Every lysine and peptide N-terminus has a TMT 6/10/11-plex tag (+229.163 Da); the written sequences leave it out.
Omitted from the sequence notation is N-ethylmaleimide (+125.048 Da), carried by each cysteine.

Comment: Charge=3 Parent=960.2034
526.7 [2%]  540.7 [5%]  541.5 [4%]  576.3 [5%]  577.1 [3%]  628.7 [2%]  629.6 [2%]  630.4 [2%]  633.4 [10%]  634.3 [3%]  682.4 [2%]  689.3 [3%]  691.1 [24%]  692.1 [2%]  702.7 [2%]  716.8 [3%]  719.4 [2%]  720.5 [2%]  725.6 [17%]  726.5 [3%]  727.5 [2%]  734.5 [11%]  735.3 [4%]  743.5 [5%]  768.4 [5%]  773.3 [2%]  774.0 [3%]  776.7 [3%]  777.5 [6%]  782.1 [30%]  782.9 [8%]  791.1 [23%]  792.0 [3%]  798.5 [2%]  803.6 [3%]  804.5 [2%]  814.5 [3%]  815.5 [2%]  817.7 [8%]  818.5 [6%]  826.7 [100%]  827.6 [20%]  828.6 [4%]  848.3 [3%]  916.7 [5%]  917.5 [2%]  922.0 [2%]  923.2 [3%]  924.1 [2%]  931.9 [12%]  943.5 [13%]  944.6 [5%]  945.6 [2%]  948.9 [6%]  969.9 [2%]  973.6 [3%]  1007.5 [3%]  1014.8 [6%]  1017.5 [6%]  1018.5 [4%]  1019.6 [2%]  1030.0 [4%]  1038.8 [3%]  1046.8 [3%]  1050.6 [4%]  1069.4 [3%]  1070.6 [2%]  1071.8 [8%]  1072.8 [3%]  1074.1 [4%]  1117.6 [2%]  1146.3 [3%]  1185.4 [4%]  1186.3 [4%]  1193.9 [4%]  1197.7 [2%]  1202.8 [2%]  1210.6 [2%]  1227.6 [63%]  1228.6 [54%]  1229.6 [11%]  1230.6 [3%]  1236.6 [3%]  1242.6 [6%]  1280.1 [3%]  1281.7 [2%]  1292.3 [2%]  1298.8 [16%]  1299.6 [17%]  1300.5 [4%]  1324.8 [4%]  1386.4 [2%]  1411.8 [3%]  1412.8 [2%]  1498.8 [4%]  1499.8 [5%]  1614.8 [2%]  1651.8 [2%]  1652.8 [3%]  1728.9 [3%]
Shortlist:
1. STLVIAEHANDSLAPITLNTITAAGR [confident, 99%]
PTMs: only the fixed ones
Theoretical neutral mass: 2877.5763 Da
Intensity explained: 60%
Bonds covered: 11 of 25
From protein: Electron transfer flavoprotein subunit alpha, mitochondrial (Etfa, Q99LC5)
Protein positions: 21-46
Measured neutral mass: 2877.588 Da
Peptide ends: one end was not made by the enzyme
Residues whose order the peaks leave open: S1-I5, H8-N10, P15-I16, T17-L18, N19-I21, T22-R26
Explained peaks: b10^2 (633.4); b11^2 (691.1); b5-18 or b12-18^2 (725.6); b12^2 (734.5); b5 (743.5); b13-18^2 (782.1); b13^2 (791.1); b6 (814.5); b14-18^2 (817.7); b14^2 (826.7); b16^2 (931.9); b7 (943.5); b7 isotope (944.6); y10 (1017.5); y10 isotope (1018.5); b18^2 (1038.8); b21^2 (1202.8); y12 (1227.6); y12 isotope (1228.6); y13 (1298.8); y14 (1411.8); y14 isotope (1412.8); y15 (1498.8); y15 isotope (1499.8); b14 (1651.8)

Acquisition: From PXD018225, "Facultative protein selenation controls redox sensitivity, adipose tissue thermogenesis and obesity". Species of origin: Mus musculus. Enzyme: trypsin. Acquisition: CID on LTQ Orbitrap Velos. Fragment masses are of low resolution, good to about 0.5 m/z.